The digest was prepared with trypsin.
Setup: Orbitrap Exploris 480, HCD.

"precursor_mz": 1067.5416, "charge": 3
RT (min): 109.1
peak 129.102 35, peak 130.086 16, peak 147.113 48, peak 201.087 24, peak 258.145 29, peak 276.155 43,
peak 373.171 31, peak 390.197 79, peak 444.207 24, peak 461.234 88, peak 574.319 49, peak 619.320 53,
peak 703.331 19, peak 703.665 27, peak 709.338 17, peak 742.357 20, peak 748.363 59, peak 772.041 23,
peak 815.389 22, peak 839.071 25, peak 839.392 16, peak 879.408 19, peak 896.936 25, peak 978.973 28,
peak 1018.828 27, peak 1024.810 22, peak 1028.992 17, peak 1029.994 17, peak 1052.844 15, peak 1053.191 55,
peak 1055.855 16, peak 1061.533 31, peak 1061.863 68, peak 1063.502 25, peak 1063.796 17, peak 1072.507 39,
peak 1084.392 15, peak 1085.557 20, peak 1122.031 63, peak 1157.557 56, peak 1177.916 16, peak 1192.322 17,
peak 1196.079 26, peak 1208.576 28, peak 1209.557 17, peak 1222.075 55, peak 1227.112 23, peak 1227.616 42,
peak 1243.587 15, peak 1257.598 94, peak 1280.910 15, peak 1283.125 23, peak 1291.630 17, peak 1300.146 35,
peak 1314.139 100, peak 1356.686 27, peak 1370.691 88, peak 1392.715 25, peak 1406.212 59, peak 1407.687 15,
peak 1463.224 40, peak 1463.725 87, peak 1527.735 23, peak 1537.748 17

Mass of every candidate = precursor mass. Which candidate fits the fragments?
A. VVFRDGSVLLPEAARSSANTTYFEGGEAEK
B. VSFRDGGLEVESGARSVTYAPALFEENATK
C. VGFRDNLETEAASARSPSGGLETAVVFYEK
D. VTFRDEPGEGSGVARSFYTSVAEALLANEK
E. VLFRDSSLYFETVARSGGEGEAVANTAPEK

D = VTFRDEPGEGSGVARSFYTSVAEALLANEK. Series b and y, matched ions: 4 for A, 2 for B, 5 for C, 22 for D and 4 for E.

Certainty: 90%
Annotation: {"1314.139": "b25^2", "1257.598": "b24^2", "1370.691": "b26^2", "461.234": "y4", "1463.725": "b28^2+i", "390.197": "y3", "1061.863": "parent-NH3^3", "1122.031": "b21^2", "1406.212": "b27^2", "748.363": "b6", "1157.557": "b22^2", "1222.075": "b23^2", "619.320": "b5", "574.319": "y5", "147.113": "y1", "276.155": "y2", "1227.616": "y24^2+i", "1463.224": "b28^2", "1072.507": "b20^2", "129.102": "y1-H2O", "373.171": "y3-NH3", "1061.533": "parent-H2O^3", "258.145": "y2-H2O", "896.936": "b17^2", "1063.502": "b20-H2O^2", "444.207": "y4-NH3", "201.087": "internal-AE", "1283.125": "y25-NH3^2", "1227.112": "y24^2", "1527.735": "b29^2", "1085.557": "y21^2", "1291.630": "y25^2", "1028.992": "b19^2", "130.086": "y1-NH3"}